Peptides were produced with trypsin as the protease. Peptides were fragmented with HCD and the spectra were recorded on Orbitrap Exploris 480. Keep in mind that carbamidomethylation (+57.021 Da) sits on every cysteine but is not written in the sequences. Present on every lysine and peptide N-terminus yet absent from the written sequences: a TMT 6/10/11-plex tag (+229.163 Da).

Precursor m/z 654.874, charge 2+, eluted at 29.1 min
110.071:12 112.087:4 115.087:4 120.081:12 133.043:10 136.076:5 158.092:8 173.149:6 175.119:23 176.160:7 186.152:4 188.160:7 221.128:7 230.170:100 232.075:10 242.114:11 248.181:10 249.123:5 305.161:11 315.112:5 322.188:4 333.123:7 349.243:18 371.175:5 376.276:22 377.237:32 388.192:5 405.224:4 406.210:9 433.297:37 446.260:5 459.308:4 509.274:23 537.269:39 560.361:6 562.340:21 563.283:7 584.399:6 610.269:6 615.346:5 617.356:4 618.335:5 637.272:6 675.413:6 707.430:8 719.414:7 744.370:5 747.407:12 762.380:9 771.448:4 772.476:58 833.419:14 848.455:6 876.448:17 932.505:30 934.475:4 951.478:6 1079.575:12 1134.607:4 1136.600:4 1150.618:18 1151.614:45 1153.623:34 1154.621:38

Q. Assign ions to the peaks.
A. 376.28 (y1) | 433.30 (y2) | 562.34 (y3) | 772.48 (y5) | 932.51 (y6) | 377.24 (b1) | 537.27 (b2) | 747.41 (b4) | 876.45 (b5) | 349.24 (a1) | 509.27 (a2) | 719.41 (a4) | 848.46 (a5) | 371.18 (internal CPL) | 120.08 (imm(F)) | 133.04 (imm(C(cam))) | 230.17 (tag ion)

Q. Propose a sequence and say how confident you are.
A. FCPLEGK, 0.99

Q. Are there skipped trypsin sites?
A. There are none.

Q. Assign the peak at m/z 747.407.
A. The peak at m/z 747.407 comes from b4, that is, the first 4 residues (FCPL), charge 1+.

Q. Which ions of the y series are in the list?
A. y1, y2, y3, y5 and y6.